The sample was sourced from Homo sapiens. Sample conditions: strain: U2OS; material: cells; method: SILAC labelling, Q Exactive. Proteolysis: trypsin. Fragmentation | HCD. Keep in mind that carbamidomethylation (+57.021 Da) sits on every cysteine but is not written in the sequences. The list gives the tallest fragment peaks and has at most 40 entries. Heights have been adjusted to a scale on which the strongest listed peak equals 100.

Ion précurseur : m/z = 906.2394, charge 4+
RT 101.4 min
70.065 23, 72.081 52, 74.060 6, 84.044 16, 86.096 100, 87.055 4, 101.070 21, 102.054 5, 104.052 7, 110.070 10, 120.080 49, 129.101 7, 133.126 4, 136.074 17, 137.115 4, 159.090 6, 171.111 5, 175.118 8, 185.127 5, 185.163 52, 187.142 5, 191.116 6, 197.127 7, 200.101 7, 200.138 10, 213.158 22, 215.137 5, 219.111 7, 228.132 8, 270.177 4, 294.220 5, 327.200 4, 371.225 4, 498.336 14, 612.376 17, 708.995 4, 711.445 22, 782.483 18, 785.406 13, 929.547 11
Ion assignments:
y1 175.118
y4 498.336
y5 612.376
y6 711.445
y7 782.483
y8 929.547
b2 213.158
b3 270.177
b4 371.225
a2 185.163
int(IG) 171.111
int(AL) 185.127
int(TL-CO) 187.142
int(AF-CO) 191.116
int(TL-H2O) 197.127
int(AQ) 200.101
int(IN-CO) 200.138
int(TL) 215.137
int(AF) 219.111
int(IN) 228.132
Imm-P 70.065
Imm-V 72.081
Imm-T 74.060
Imm-E-H2O 84.044
Imm-L/I 86.096
Imm-N 87.055
Imm-Q 101.070
Imm-E 102.054
Imm-M 104.052
Imm-H 110.070
Imm-F 120.080
First choice: VIGTLEEVHMPQNGINHPGITALAQAFAVNPLLR as its M+1 isotope
Conf.: about even, 60%
Other candidates: VIGTLEEVHMPQN[Deamidated]GINHPGITALAQAFAVNPLLR - less likely, 20%; other - less likely, 20%